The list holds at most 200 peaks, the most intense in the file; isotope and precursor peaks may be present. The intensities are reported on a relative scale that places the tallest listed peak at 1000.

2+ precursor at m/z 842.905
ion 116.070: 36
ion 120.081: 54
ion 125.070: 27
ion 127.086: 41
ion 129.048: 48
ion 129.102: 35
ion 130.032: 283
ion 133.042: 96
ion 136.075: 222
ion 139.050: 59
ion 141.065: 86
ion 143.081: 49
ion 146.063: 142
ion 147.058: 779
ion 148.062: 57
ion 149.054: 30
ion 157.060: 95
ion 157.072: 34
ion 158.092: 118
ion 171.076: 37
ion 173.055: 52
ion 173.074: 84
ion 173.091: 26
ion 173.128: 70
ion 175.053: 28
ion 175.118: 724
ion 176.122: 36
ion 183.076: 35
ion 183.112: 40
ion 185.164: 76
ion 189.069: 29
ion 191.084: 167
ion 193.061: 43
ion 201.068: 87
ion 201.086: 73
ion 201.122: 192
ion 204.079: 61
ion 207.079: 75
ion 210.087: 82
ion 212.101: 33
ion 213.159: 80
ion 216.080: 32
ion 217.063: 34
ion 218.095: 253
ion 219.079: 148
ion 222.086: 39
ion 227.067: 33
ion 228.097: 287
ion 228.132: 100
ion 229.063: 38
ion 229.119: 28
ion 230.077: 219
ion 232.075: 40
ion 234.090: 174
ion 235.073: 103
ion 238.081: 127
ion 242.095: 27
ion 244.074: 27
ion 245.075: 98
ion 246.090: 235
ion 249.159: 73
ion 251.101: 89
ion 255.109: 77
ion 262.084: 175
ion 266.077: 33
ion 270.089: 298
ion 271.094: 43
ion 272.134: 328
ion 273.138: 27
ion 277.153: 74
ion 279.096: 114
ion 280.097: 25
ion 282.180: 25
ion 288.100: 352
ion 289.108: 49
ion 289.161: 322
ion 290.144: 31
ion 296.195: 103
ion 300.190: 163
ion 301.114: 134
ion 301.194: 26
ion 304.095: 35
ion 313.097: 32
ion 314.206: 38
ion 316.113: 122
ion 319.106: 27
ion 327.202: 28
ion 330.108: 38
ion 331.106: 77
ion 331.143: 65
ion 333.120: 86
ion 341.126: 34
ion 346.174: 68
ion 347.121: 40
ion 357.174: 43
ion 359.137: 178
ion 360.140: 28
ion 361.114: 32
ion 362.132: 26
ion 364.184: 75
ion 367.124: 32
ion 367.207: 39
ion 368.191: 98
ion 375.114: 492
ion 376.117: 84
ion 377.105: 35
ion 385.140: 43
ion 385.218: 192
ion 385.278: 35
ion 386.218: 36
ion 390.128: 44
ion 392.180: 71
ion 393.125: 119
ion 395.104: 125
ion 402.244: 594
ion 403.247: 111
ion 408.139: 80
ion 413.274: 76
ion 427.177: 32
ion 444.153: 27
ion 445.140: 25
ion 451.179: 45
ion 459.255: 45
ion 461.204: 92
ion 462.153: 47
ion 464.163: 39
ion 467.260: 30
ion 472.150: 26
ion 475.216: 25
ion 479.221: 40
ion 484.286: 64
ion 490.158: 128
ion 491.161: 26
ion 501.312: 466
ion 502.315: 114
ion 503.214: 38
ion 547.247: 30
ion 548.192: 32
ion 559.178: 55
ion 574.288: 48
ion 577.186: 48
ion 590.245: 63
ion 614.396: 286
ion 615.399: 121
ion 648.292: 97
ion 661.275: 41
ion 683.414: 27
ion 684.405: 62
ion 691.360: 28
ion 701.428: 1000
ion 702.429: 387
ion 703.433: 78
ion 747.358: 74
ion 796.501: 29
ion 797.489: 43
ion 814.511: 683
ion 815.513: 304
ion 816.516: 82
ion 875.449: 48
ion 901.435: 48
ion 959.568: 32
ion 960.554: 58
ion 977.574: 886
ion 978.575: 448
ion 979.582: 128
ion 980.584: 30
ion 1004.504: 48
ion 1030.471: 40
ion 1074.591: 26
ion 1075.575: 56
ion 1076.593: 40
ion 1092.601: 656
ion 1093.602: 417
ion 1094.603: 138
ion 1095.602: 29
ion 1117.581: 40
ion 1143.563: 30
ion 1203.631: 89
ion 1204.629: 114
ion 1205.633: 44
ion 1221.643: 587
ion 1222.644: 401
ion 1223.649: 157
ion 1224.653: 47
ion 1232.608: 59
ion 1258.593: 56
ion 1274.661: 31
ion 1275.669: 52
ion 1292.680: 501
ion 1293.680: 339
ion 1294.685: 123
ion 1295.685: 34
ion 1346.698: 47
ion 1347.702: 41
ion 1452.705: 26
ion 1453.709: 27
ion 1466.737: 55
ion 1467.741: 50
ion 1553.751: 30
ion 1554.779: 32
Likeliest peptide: MSC(pam)AEDYLSLVLNR
Confidence in the match: good, 90%
Molecular formula: C71H117N19O24S2
Matched intensity: 70%
Cleavages seen: 13 of 13
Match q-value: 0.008
Source protein: Albumin (ALB, A0A6I9IHM8)
Protein positions: 469-482
Species: Vicugna pacos
Measured neutral mass: 1683.795 Da
Stretches of unproven order: none
Explained peaks:
701.428 → y6
977.574 → y8
175.118 → y1
814.511 → y7
1092.601 → y9
402.244 → y3
1221.643 → y10
1292.680 → y11
375.114 → b3-H2O
501.312 → y4
978.575 → y8 M+1
1093.602 → y9 M+1
1222.644 → y10 M+1
702.429 → y6 M+1
1293.680 → y11 M+1
272.134 → y2-NH3
289.161 → y2
815.513 → y7 M+1
614.396 → y5
218.095 → int. C(pam)A-CO
246.090 → int. C(pam)A
136.075 → imm(Y)
201.122 → int. LS
385.218 → y3-NH3
262.084 → int. SC(pam)
234.090 → int. SC(pam)-CO
191.084 → a2
300.190 → int. SLV
1223.649 → y10 M+2
219.079 → b2
1094.603 → y9 M+2
490.158 → int. C(pam)AED
979.582 → y8 M+2
1294.685 → y11 M+2
316.113 → int. AED
615.399 → y5 M+1
393.125 → b3
158.092 → y1-NH3
279.096 → int. DY
502.315 → y4 M+1
1204.629 → y10-H2O M+1
403.247 → y3 M+1
296.195 → int. LSL-H2O
228.132 → int. LN
245.075 → int. ED
1203.631 → y10-H2O
251.101 → int. DY-CO
201.068 → b2-H2O
333.120 → int. SC(pam)A
376.117 → b3-H2O M+1
816.516 → y7 M+2
213.159 → int. LV
408.139 → int. EDY
703.433 → y6 M+2
185.164 → int. LV-CO
413.274 → int. LSLV
364.184 → int. YLS
277.153 → int. YL
201.086 → int. AE
249.159 → int. YL-CO
392.180 → int. DYL
173.128 → int. LS-CO
346.174 → int. YLS-H2O
484.286 → y4-NH3
684.405 → y6-NH3
960.554 → y8-NH3
1075.575 → y9-NH3
1466.737 → y12
1467.741 → y12 M+1
1224.653 → y10 M+3
1205.633 → y10-H2O M+2
390.128 → int. EDY-H2O
797.489 → y7-NH3
183.112 → int. LS-H2O
464.163 → b4
314.206 → int. LSL
386.218 → y3-NH3 M+1
176.122 → y1 M+1
183.076 → int. AE-H2O
1295.685 → y11 M+3
227.067 → int. ED-H2O
959.568 → y8-H2O
1274.661 → y11-H2O
980.584 → y8 M+3
1553.751 → y13
1095.602 → y9 M+3
796.501 → y7-H2O
327.202 → int. VLN
244.074 → int. SC(pam)-H2O
683.414 → y6-H2O
273.138 → y2-NH3 M+1
1074.591 → y9-H2O
491.161 → int. C(pam)AED M+1
173.091 → int. AE-CO
301.194 → int. SLV M+1
280.097 → int. DY M+1
282.180 → int. SLV-H2O

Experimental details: In terms of species, the sample is from Vicugna pacos. Sample details: material: follicular fluid; time: preovulatory (7-9 mm follicles). Protease: trypsin. Acquisition: HCD on Q Exactive.